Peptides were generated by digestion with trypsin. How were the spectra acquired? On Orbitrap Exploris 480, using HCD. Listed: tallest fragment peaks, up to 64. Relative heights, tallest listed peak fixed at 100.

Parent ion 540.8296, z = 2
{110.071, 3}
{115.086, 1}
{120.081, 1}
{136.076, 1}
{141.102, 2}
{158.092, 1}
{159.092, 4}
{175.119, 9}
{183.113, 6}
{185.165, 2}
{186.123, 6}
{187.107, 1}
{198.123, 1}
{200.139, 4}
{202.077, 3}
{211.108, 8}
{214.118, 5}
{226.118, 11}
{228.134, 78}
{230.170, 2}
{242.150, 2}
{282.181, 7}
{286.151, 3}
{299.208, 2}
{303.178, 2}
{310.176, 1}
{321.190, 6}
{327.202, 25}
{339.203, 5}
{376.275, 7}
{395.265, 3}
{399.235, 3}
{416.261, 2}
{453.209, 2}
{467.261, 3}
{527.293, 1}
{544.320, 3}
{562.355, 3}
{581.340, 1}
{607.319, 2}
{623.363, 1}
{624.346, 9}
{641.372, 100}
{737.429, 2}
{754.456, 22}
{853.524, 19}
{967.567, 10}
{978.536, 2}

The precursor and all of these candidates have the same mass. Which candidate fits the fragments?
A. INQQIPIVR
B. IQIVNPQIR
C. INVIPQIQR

C, which is INVIPQIQR. Match counts for b and y ions: 5 for A, 4 for B and 11 for C.

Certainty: 99%
Fragment annotation:
  641.372 y5
  228.134 b2
  327.202 b3
  754.456 y6
  853.524 y7
  226.118 int PQ
  967.567 y8
  175.119 y1
  624.346 y5-NH3
  211.108 b2-NH3
  186.123 int NV-CO
  321.190 y5²⁺
  214.118 int NV
  339.203 int IPQ
  200.139 a2
  399.235 y3-NH3
  544.320 y4
  467.261 int PQIQ
  286.151 y2-NH3
  416.261 y3
  242.150 int QI
  299.208 a3
  303.178 y2
  737.429 y6-NH3
  198.123 int PQ-CO
  310.176 b3-NH3
  527.293 y4-NH3
  158.092 y1-NH3